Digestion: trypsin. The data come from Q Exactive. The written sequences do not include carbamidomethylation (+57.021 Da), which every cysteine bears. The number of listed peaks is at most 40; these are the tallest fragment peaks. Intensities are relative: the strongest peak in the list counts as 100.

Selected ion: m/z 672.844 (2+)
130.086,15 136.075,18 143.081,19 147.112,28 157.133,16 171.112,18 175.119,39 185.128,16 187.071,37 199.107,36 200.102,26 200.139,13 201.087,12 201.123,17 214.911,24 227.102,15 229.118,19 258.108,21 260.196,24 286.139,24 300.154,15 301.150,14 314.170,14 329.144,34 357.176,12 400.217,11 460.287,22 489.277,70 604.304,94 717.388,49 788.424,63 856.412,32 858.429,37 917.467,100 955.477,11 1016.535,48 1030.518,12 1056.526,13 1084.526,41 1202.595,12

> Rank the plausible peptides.
AAGEVEAIDGVTGR
ID confidence: 0.99

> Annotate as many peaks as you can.
917.467: y9, 604.304: y6, 489.277: y5, 788.424: y8, 717.388: y7, 1016.535: y10, 175.119: y1, 187.071: internal-GE, 329.144: b4, 200.102: b3, 286.139: internal-GEV, 258.108: internal-AGE, 229.118: internal-EV, 143.081: b2, 201.123: internal-VT, 185.128: internal-AI, 157.133: internal-AI-CO, 300.154: internal-VEA, 301.150: a4, 314.170: internal-EAI, 201.087: internal-EA, 357.176: internal-AGEV, 1202.595: y12

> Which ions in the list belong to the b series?
b2, b3 and b4.

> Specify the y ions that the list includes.
y1, y5, y6, y7, y8, y9, y10 and y12.

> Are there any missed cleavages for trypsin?
None present.

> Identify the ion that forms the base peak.
Identity of m/z 917.467: y9 - the last 9 residues (EAIDGVTGR), charge 1+.